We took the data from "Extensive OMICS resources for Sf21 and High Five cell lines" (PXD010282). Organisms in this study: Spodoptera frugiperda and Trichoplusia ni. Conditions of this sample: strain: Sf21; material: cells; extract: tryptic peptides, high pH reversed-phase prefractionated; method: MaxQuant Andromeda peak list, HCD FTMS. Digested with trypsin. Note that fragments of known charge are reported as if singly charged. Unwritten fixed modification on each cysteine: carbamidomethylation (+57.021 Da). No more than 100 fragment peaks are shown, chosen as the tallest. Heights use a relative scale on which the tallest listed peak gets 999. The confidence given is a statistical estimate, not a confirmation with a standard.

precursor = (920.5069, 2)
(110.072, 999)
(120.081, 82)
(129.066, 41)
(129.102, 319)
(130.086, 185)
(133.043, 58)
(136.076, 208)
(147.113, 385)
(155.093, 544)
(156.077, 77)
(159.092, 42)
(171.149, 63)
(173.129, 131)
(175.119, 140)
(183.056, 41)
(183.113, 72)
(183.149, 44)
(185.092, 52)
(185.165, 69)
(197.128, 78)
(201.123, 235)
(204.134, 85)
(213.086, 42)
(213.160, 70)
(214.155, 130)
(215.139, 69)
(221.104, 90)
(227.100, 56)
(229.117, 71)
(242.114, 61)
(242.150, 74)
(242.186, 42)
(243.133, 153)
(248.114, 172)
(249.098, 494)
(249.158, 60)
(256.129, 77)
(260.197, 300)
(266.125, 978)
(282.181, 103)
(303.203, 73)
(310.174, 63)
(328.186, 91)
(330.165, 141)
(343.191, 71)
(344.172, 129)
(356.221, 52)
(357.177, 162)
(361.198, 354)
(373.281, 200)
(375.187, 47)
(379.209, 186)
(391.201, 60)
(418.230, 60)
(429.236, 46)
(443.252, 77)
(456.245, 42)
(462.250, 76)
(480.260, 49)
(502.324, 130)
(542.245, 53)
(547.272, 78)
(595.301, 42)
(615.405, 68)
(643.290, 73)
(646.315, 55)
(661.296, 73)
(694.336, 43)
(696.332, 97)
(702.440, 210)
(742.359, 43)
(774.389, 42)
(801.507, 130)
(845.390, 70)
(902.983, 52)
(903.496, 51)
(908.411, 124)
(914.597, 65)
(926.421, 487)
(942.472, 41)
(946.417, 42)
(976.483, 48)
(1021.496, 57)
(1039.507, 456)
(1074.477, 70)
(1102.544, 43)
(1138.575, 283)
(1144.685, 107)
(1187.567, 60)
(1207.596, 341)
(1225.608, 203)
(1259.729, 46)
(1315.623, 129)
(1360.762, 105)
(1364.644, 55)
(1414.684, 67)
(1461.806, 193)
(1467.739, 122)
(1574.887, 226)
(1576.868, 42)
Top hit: HQLTTDTEIVSLELLK (very high)
Monoisotopic mass: 1838.9989 Da
Precursor mass error: +0.2 ppm
Matched intensity: 70%
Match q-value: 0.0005
Residues whose order the peaks leave open: H1-Q2, T5-D6, T7-E8
Identified fragments: y1 147.113, y2 260.197, y3 373.281, y4 502.324, y5 615.405, y6 702.440, y7 801.507, y8 914.597, y10 1144.685, y12 1360.762, y13 1461.806, y14 1574.887, b2 266.125, b3 379.209, b4 480.260, b6 696.332, b8 926.421, b9 1039.507, b10 1138.575, b11 1225.608, b13 1467.739, y1-H2O 129.102, y1-NH3 130.086, y2-H2O 242.186, b2-H2O 248.114, b2-NH3 249.098, b3-H2O 361.198, b4-H2O 462.250, b8-H2O 908.411, b9-H2O 1021.496, b11-H2O 1207.596, internal-SL-CO 173.129, internal-SL-H2O 183.113, internal-IV-CO 185.165, internal-LT-H2O 197.128, internal-SL 201.123, internal-IV 213.160, internal-QL-CO 214.155, internal-LT 215.139, internal-QL 242.150, internal-EI 243.133, internal-SLE 330.165, internal-LEL 356.221, internal-EIVS 429.236, internal-TEIV 443.252, H immonium 110.072